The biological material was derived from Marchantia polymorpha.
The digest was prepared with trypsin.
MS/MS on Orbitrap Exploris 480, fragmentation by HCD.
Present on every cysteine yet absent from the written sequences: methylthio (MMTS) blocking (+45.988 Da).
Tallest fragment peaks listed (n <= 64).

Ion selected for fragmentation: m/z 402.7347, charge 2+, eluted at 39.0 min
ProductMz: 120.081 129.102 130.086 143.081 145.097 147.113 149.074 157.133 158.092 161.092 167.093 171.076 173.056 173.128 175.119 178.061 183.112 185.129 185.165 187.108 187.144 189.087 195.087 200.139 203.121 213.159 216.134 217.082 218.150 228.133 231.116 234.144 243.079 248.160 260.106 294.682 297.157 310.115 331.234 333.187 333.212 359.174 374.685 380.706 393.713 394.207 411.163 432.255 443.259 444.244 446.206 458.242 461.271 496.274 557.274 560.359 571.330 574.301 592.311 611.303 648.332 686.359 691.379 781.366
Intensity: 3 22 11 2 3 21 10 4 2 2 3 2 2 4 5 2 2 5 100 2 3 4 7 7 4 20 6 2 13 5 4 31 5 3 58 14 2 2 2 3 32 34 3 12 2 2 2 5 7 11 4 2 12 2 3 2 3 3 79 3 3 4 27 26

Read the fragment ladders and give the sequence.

The precursor's neutral mass is 803.455 Da, given m/z 402.7347 and charge 2+.

Take water plus a proton (19.018) as the start and read the y series from the C-terminus:
y1 147.113: +128.095 = K
y2 234.144: +87.031 = S
y3 333.212: +99.068 = V
y4 461.271: +128.059 = Q
y5 592.311: +131.040 = M
y6 691.379: +99.068 = V
Final y -> MH+: 113.08 = L/I

b-ion ladder, read starting at the N-terminus, from a single proton (1.007):
b2 213.159: +212.152 = possibly L/I + V (order not shown)
b? 571.330: +358.171 = a gap (residues unknown)
Step from the final b ion to the whole peptide (MH+ - H2O): 215.12 = possibly K + S (order not shown)

The match is LVMQVSK (calculated mass 803.458 Da). Caveat: nothing in these steps tells L from I.

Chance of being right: 99%
Peak labels:
147.113	y1
234.144	y2
333.212	y3
461.271	y4
592.311	y5
691.379	y6
213.159	b2
571.330	b5
129.102	y1-H2O
130.086	y1-NH3
216.134	y2-H2O
443.259	y4-H2O
444.244	y4-NH3
574.301	y5-H2O
185.165	a2
187.108	VS internal
200.139	QV-CO internal
203.121	VM-CO internal
228.133	QV internal
231.116	VM internal
260.106	MQ internal
359.174	VMQ internal
446.206	MQVS internal
458.242	VMQV internal